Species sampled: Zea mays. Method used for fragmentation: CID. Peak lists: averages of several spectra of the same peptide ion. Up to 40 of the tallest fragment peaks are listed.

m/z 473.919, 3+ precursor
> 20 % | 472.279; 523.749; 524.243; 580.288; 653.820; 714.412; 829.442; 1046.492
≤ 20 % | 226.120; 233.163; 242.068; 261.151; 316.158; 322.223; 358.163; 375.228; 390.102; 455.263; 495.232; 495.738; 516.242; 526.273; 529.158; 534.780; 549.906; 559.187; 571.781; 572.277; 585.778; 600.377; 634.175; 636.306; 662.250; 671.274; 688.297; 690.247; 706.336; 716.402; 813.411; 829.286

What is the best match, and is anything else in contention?
IFLGC(+57.02)DNKPLSR
Certainty: very high, 99%
Could also be: none

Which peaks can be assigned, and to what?
375.228 is y3 +LSR, 472.279 is y4 +P, 600.377 is y5 +K, 714.412 is y6 +N, 829.442 is y7 +D, 495.232 is y8^2+ +C(+57.02), 1046.492 is y9 +G, 523.749 is y9^2+, 580.288 is y10^2+ +L, 653.820 is y11^2+ +F, 261.151 is b2 +IF, 455.263 is y4-NH3, 571.781 is y10-NH3^2+, 688.297 is b6-H2O, 233.163 is a2, 358.163 is internal-DNK, 390.102 is internal-C(+57.02)DN, 524.243 is y9^2+ M+1, 572.277 is y10-NH3^2+ M+1

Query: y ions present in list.
y3, y4, y5, y6, y7, y8, y9, y10 and y11.

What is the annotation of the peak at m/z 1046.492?
The identity of the m/z 1046.492 peak is y9: the last 9 residues (GCDNKPLSR), charge 1+.

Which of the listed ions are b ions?
b2.